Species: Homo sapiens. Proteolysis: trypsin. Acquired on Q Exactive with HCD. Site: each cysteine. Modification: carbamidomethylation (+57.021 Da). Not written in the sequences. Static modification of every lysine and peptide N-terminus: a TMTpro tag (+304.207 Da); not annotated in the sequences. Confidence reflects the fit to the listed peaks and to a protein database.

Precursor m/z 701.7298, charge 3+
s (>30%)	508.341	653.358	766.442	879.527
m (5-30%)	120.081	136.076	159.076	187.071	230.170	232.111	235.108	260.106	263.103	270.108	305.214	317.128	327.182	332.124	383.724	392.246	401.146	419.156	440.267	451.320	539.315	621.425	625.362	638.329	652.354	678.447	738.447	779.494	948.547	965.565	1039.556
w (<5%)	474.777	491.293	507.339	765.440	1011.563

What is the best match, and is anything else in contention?
1. SFNILCVGETGIGK, probability 99%

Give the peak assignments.
y(1) (451.320); y(2) (508.341); y(3) (621.425); y(4) (678.447); y(5) (779.494); y(7) (965.565); b(1) (392.246); b(2) (539.315); b(3) (653.358); b(4) (766.442); b(5) (879.527); b(6) (1039.556); a(3) (625.362); a(4) (738.447); a(6) (1011.563); internal TG (159.076); internal GE (187.071); internal CV-CO (232.111); internal CV (260.106); internal CVG (317.128); F immonium (120.081); tag ion (305.214)